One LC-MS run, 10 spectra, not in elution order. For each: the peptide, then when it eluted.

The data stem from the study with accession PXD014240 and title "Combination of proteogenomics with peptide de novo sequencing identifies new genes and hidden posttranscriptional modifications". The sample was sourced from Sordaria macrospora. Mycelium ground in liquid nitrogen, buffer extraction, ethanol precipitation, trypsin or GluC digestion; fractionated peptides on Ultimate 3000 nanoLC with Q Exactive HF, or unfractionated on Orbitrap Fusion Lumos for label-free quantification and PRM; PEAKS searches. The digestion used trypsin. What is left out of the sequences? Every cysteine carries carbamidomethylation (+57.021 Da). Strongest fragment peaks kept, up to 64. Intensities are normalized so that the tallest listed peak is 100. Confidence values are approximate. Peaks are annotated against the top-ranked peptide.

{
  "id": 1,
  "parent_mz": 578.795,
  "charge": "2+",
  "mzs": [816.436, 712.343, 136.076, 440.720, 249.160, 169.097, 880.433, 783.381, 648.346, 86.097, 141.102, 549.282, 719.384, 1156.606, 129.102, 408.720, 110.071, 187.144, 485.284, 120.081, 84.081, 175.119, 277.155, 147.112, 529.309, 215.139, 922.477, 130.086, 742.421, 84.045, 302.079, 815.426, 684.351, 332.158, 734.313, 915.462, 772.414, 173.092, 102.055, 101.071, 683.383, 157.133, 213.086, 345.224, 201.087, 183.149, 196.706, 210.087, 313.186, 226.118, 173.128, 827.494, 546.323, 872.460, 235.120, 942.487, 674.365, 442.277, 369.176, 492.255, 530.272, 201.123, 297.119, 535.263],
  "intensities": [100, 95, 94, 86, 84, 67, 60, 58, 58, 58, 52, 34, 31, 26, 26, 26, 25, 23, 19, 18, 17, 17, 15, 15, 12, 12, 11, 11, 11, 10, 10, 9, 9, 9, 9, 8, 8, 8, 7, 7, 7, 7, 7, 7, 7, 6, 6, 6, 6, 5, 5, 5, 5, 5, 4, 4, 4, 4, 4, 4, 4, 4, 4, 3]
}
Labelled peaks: y1 (175.119) | y3 (345.224) | y4 (492.255) | y5 (549.282) | y6 (712.343) | y7 (783.381) | y8 (880.433) | y8 2+ (440.720) | b2 (277.155) | y5-CH4SO (485.284) | y6-CH4SO (648.346) | y7-CH4SO (719.384) | y8-CH4SO (816.436) | y8-CH4SO 2+ (408.720) | a2 (249.160) | PA-CO internal (141.102) | PA internal (169.097) | PAY internal (332.158) | immonium L/I (86.097) | immonium Y (136.076)
Peptide call: YLPAYGM[+15.9949]VAR
Estimated confidence: 99%
tR = 35.0 min

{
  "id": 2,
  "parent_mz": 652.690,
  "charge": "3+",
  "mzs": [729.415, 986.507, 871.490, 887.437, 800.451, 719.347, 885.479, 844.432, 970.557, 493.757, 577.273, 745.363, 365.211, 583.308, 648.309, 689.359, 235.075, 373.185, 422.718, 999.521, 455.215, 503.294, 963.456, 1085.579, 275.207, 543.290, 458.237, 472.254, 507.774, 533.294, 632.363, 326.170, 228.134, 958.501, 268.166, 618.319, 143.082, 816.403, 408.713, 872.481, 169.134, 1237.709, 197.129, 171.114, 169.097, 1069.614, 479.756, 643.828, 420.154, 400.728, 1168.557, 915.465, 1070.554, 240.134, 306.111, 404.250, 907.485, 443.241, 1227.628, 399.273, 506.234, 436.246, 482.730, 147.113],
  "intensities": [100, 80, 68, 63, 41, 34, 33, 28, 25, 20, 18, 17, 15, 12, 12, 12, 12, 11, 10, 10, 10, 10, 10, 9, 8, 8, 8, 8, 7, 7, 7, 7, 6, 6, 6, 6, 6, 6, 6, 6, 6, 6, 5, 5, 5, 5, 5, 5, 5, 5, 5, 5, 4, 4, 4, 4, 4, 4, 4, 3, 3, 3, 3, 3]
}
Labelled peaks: y1 (147.113) | y2 (275.207) | y3 (404.250) | y4 (533.294) | y5 (632.363) | y6 (729.415) | y6 2+ (365.211) | y7 (800.451) | y7 2+ (400.728) | y8 (871.490) | y8 2+ (436.246) | y9 (970.557) | y10 (1069.614) | y12 (1237.709) | y18 2+ (907.485) | b2 (143.082) | b3 (240.134) | b6 (577.273) | b7 (648.309) | b8 (719.347) | b9 (816.403) | b10 (887.437) | b11 (986.507) | b11 2+ (493.757) | b12 (1085.579) | b12 2+ (543.290) | AP internal (169.097) | PV-CO internal (169.134) | AV internal (171.114) | PV internal (197.129) | PAV internal (268.166) | PVE internal (326.170) | PVEE internal (455.215) | PAEHA internal (506.234) | PVEEK internal (583.308)
Peptide call: AAPAEHAAPAVVAAPVEEKK
Estimated confidence: 99%
tR = 22.9 min

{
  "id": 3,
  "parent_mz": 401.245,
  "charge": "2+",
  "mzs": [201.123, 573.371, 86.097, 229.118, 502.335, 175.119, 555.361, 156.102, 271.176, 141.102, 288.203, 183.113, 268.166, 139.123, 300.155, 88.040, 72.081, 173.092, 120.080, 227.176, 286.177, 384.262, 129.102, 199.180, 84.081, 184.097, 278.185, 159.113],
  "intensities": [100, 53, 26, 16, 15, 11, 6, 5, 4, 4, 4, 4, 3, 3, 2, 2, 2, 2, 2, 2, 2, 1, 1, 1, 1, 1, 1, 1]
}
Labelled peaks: y1 (175.119) | y2 (288.203) | y4 (502.335) | y5 (573.371) | b2 (229.118) | b3 (300.155) | y2-NH3 (271.176) | y3-NH3 (384.262) | y5-H2O (555.361) | y5-H2O 2+ (278.185) | a1 (88.040) | a2 (201.123) | AT internal (173.092) | II-CO internal (199.180) | II internal (227.176) | IAT-H2O internal (268.166) | IAT internal (286.177) | immonium L/I (86.097)
Peptide call: DIATIIR
Estimated confidence: 90%
tR = 43.3 min

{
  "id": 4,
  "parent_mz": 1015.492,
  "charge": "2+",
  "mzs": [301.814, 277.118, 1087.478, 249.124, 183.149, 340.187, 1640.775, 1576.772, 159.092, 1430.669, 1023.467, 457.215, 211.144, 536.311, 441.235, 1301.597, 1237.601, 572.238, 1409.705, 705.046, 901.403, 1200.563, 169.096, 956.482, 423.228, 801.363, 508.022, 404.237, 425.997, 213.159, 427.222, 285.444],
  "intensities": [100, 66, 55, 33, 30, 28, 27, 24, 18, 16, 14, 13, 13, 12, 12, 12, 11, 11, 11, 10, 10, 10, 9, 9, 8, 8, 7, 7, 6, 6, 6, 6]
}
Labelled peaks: y3 (457.215) | y4 (572.238) | y7 (901.403) | y8 (1087.478) | y9 (1200.563) | y10 (1301.597) | y11 (1430.669) | y13 (1640.775) | b2 (277.118) | a2 (249.124) | IP-CO internal (183.149) | IP internal (211.144) | EIP internal (340.187) | PLET internal (441.235) | immonium W (159.092)
Peptide call: FEIPLETIWTDIDYM[+15.9949]K
Estimated confidence: 99%
tR = 106.3 min

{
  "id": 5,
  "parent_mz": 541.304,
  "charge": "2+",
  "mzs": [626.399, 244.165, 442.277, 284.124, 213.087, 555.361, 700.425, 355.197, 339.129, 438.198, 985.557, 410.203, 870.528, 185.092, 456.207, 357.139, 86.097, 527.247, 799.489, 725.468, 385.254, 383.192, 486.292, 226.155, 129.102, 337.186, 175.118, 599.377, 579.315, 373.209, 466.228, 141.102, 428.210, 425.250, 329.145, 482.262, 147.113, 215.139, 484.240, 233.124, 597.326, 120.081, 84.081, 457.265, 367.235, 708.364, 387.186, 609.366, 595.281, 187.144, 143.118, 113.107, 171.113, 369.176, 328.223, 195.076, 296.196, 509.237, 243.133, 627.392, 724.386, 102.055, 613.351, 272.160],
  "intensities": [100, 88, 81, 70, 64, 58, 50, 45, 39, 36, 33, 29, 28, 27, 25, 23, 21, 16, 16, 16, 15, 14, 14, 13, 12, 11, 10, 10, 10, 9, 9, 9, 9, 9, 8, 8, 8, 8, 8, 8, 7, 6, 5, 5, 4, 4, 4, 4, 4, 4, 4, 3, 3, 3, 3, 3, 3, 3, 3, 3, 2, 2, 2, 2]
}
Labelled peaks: y1 (175.118) | y3 (385.254) | y4 (442.277) | y5 (555.361) | y6 (626.399) | y7 (725.468) | b2 (213.087) | b4 (357.139) | b5 (456.207) | b6 (527.247) | y4-NH3 (425.250) | y6-NH3 (609.366) | b2-H2O (195.076) | b4-H2O (339.129) | b5-H2O (438.198) | b6-H2O (509.237) | a2 (185.092) | a4 (329.145) | a5 (428.210) | VA-CO internal (143.118) | VA internal (171.113) | immonium L/I (86.097)
Peptide call: [-17.0265]-QTGSVALGPLR
Estimated confidence: 99%
tR = 60.6 min

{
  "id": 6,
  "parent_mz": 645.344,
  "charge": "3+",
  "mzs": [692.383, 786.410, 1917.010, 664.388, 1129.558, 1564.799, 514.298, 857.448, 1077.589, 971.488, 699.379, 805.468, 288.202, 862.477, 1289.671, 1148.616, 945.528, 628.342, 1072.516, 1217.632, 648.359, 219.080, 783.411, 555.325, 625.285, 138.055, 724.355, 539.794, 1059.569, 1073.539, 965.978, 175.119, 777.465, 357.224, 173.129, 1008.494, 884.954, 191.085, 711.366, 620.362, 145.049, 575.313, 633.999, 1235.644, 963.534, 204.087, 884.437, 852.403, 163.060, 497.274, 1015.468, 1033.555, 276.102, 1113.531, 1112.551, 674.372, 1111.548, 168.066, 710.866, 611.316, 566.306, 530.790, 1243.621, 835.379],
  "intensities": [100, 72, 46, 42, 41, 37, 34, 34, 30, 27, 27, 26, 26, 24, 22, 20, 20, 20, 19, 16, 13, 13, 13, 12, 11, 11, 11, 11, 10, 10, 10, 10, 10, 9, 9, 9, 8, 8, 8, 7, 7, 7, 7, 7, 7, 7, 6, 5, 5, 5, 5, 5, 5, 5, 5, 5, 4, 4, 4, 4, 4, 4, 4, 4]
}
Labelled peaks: y1 (175.119) | y2 (288.202) | y4 (514.298) | y5 (628.342) | y6 (699.379) | y7 (786.410) | y8 (857.448) | y9 (971.488) | y11 (1129.558) | b3 (357.224) | b5 (555.325) | b6 (692.383) | b7 (805.468) | b9 (963.534) | b10 (1077.589) | b11 (1148.616) | b12 (1235.644) | b14 2+ (710.866) | y4-NH3 (497.274) | y5-NH3 (611.316) | y11-H2O (1111.548) | b6-H2O (674.372) | b9-H2O (945.528) | b10-H2O (1059.569) | b12-H2O (1217.632) | a2 (173.129) | a6 (664.388) | y11-H2O 13C (1112.551)
Peptide call: TVRPTHLGTNASANPEIR
Estimated confidence: 99%
tR = 17.1 min

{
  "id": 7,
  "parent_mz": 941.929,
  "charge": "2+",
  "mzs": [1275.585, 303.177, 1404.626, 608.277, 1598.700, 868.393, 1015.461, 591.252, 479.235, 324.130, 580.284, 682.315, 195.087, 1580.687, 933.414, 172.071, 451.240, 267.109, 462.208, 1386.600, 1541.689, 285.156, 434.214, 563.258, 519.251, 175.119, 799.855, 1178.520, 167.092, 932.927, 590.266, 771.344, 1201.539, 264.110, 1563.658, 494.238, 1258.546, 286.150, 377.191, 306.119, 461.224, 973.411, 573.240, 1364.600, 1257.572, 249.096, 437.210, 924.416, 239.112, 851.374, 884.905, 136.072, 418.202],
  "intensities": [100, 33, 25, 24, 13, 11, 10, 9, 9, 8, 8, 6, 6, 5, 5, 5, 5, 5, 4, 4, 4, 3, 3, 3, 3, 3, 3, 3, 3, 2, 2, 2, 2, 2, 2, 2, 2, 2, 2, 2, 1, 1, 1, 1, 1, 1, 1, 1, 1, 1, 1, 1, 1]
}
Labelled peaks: y1 (175.119) | y2 (303.177) | y3 (418.202) | y4 (519.251) | y5 (682.315) | y8 (1178.520) | y9 (1275.585) | y10 (1404.626) | y11 (1541.689) | y11 2+ (771.344) | y12 (1598.700) | y12 2+ (799.855) | y14 2+ (884.905) | b2 (172.071) | b3 (285.156) | b5 (479.235) | b6 (608.277) | b8 (868.393) | b9 (1015.461) | b10 (1201.539) | b11 (1364.600) | b13 (1580.687) | y2-NH3 (286.150) | y9-H2O (1257.572) | y9-NH3 (1258.546) | y10-H2O (1386.600) | b5-H2O (461.224) | b5-NH3 (462.208) | b6-H2O (590.266) | b6-NH3 (591.252) | b8-NH3 (851.374) | b13-NH3 (1563.658) | a5 (451.240) | a6 (580.284) | prec-H2O 2+ (932.927) | prec-NH3 2+ (933.414) | GH-CO internal (167.092) | GH internal (195.087) | HE-CO internal (239.112) | HE-H2O internal (249.096) | HE internal (267.109) | GHE-H2O internal (306.119) | GHE internal (324.130) | IGHE internal (437.210)
Peptide call: NGIGHEPYFWYTDQR
Estimated confidence: 99%
tR = 50.6 min

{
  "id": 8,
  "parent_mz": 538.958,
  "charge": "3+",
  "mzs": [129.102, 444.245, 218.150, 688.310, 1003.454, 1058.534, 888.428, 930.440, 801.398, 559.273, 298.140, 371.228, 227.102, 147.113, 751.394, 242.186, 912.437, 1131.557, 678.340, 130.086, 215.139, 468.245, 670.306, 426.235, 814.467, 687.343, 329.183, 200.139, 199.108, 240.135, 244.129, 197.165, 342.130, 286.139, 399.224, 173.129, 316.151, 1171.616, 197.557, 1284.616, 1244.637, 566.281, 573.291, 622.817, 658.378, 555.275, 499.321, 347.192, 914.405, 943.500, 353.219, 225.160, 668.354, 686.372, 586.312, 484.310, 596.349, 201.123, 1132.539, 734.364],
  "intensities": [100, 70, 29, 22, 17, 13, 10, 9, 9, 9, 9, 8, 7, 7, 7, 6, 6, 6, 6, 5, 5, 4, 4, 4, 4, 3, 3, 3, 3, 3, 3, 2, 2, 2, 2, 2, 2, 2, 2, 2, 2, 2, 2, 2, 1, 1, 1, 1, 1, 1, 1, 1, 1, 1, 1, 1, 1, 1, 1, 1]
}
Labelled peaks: y1 (147.113) | y2 (218.150) | y3 (347.192) | y4 (444.245) | y5 (559.273) | y6 (688.310) | y7 (801.398) | y8 (888.428) | y9 (1003.454) | y10 (1131.557) | y10 2+ (566.281) | y11 (1244.637) | y11 2+ (622.817) | y12 2+ (687.343) | y13 2+ (751.394) | b2 (242.186) | b3 (371.228) | b4 (484.310) | b7 (814.467) | b10 (1171.616) | b10 2+ (586.312) | y1-H2O (129.102) | y1-NH3 (130.086) | y2-H2O (200.139) | y2-NH3 (201.123) | y3-H2O (329.183) | y4-H2O (426.235) | y6-H2O (670.306) | y12-H2O 2+ (678.340) | b2-NH3 (225.160) | b3-H2O (353.219) | b7-NH3 2+ (399.224) | PE-CO internal (199.108) | PE internal (227.102) | KD internal (244.129) | PEA internal (298.140) | DSL internal (316.151) | EDP internal (342.130) | KEIK internal (499.321)
Peptide call: IKEIKDSLEDPEAK
Estimated confidence: 99%
tR = 18.9 min

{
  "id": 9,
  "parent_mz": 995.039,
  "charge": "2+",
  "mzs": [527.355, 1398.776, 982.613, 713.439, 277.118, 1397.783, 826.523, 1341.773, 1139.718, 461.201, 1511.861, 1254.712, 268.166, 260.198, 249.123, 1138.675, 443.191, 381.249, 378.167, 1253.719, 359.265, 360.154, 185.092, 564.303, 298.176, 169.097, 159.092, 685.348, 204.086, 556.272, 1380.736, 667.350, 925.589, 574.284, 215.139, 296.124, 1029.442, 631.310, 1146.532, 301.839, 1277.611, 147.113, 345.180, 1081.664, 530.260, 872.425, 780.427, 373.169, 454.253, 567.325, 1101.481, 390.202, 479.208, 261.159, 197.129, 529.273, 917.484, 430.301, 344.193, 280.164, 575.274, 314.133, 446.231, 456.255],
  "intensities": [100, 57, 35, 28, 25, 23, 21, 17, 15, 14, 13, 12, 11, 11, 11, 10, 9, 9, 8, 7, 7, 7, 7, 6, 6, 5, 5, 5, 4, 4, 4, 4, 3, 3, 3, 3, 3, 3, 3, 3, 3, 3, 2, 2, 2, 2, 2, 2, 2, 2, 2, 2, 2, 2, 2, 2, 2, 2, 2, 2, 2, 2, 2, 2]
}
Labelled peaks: y1 (147.113) | y2 (260.198) | y3 (359.265) | y4 (430.301) | y5 (527.355) | y6 (713.439) | y7 (826.523) | y8 (925.589) | y9 (982.613) | y10 (1081.664) | y12 (1253.719) | y14 (1397.783) | b2 (277.118) | b3 (378.167) | b4 (479.208) | y14-NH3 (1380.736) | b3-H2O (360.154) | b4-H2O (461.201) | b5-H2O (574.284) | b6-H2O (631.310) | a2 (249.123) | PA internal (169.097) | TL-H2O internal (197.129) | TL internal (215.139) | PAV internal (268.166) | PAVL internal (381.249) | immonium W (159.092)
Peptide call: FETTLGSDGVGVLWPAVLK
Estimated confidence: 99%
tR = 94.7 min

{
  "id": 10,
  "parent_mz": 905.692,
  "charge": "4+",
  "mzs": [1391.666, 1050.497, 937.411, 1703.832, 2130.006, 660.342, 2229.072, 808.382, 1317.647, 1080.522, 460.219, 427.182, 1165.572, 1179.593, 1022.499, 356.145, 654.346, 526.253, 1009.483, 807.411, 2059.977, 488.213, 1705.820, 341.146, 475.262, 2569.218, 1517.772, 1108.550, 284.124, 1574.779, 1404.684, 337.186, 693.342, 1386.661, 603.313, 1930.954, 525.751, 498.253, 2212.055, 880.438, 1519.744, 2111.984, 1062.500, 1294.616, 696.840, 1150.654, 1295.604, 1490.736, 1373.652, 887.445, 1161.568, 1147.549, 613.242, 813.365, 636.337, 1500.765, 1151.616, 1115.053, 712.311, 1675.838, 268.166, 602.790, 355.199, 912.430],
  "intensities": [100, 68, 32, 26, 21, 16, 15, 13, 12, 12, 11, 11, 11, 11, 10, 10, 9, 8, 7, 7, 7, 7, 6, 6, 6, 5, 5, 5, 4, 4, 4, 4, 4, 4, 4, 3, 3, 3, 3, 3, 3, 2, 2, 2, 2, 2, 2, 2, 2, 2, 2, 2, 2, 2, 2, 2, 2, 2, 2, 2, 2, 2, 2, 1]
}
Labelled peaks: y5 (475.262) | y7 (660.342) | y8 (807.411) | y11 (1108.550) | y12 (1165.572) | y13 (1294.616) | y14 (1391.666) | y15 (1490.736) | b6 (693.342) | b8 (937.411) | b9 (1050.497) | b9 2+ (525.751) | b10 (1147.549) | b11 2+ (602.790) | b12 (1317.647) | b13 (1404.684) | b14 (1517.772) | b15 (1574.779) | b16 (1703.832) | b20 (2130.006) | b21 (2229.072) | b25 (2569.218) | y14-H2O (1373.652) | b13-H2O (1386.661) | b20-H2O (2111.984) | b21-NH3 (2212.055) | a9 (1022.499) | a16 (1675.838) | IPG internal (268.166) | GEP internal (284.124) | PEGG internal (341.146) | PGLS internal (355.199) | EPE internal (356.145) | PEEA internal (427.182) | PEGGF internal (488.213) | PEEAV internal (526.253)
Peptide call: RHGNIDDEIPGLSLGEPEEAVPEGGFPFGQGATAR
Estimated confidence: 99%
tR = 76.4 min